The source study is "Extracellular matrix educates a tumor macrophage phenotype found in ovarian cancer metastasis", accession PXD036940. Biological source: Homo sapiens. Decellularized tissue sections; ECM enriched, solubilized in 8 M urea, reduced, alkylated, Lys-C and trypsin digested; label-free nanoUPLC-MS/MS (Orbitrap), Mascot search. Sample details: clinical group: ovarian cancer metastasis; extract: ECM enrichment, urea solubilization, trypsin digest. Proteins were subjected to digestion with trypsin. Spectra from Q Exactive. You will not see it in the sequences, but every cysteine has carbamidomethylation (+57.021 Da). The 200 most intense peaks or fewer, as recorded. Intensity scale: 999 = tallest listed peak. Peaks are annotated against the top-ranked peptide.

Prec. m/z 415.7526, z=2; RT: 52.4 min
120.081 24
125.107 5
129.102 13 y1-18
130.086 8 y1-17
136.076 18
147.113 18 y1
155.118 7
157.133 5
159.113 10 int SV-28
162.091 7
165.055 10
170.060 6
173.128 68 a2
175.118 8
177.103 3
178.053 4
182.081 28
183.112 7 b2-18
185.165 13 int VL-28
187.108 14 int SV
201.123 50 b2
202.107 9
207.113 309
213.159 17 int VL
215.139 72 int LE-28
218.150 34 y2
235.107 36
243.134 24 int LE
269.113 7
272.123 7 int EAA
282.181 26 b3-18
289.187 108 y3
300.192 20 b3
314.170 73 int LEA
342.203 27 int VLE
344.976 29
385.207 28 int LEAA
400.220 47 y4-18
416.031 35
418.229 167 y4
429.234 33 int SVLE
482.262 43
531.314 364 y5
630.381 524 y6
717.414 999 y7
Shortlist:
1. LSVLEAAK (99%)
Molecular formula: C37H67N9O12; Theoretical neutral mass: 829.4909 Da; Error: -0.3 ppm; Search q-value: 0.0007; Neutral mass: 829.491 Da; Termini: one end was not made by the enzyme